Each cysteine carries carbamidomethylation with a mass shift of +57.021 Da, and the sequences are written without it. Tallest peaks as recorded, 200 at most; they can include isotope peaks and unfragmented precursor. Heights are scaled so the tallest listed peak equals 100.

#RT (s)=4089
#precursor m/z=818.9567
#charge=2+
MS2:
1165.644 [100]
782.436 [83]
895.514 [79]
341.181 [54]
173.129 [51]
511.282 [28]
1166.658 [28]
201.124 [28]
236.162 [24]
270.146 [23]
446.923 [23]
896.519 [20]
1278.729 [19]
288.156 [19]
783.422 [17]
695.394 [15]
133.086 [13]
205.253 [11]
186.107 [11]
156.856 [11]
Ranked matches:
1) SLSALGNVISALAEGTK[+6.0201] [99%]
Calculated monoisotopic mass: 1635.9139 Da
Matched intensity: 79%
Measured neutral mass: 1635.899 Da
Residues whose order the peaks leave open: S1-L2, G6-V8, A11-L12, A13-K17
Annotated peaks:
173.129 a2
201.124 b2
270.146 b3-H2O
288.156 b3
341.181 b4-H2O
511.282 y5
695.394 y7
782.436 y8
895.514 y9
896.519 y9 13C
1165.644 y12
1278.729 y13

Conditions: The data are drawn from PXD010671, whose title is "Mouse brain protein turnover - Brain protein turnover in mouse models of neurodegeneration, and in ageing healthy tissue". This sample is of Mus musculus origin. Sample details: medium: heavy lysine (13C6-lysine) diet. The peptides result from digestion with trypsin. Spectra from Q Exactive, fragmentation method HCD.